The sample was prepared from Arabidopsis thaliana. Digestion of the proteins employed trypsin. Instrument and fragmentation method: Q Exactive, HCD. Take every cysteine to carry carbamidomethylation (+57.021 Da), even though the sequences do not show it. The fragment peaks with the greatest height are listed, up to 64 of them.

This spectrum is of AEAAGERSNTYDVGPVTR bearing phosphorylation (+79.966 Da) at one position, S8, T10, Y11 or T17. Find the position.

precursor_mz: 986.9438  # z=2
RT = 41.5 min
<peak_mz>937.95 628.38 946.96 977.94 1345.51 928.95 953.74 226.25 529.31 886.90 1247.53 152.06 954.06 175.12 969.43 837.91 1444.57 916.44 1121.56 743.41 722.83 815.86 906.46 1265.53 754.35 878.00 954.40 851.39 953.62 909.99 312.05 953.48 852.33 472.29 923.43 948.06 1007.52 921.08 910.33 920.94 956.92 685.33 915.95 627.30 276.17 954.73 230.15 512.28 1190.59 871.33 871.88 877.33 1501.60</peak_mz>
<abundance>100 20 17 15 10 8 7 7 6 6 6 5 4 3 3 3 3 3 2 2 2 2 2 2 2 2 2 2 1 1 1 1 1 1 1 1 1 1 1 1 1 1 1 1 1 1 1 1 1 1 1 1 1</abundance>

S8, not T10, is consistent with b8 at 852.33, y9 at 1007.52 and y10 at 1121.56. Fits S8, not Y11: b8 at 852.33, y8 at 906.46 and y10 at 1121.56. S8 fits y5 at 529.31, y6 at 628.38 and b12 at 1345.51; the alternative, T17, fails to. S8 is the modified position, so the peptide reads AEAAGERS(ph)NTYDVGPVTR.

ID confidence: confident
Ion assignments: 175.12 y1, 276.17 y2, 472.29 y4, 512.28 y5-17, 529.31 y5, 628.38 y6, 685.33 b7, 722.83 y12^2+, 743.41 y7, 754.35 b8-98, 815.86 y14^2+, 837.91 y16-98^2+, 851.39 y15^2+, 852.33 b8, 886.90 y16^2+, 906.46 y8, 937.95 parent-98^2+, 969.43 b10-98, 977.94 parent-18^2+, 1007.52 y9, 1121.56 y10, 1190.59 y11-98, 1247.53 b12-98, 1345.51 b12, 1444.57 b13, 1501.60 b14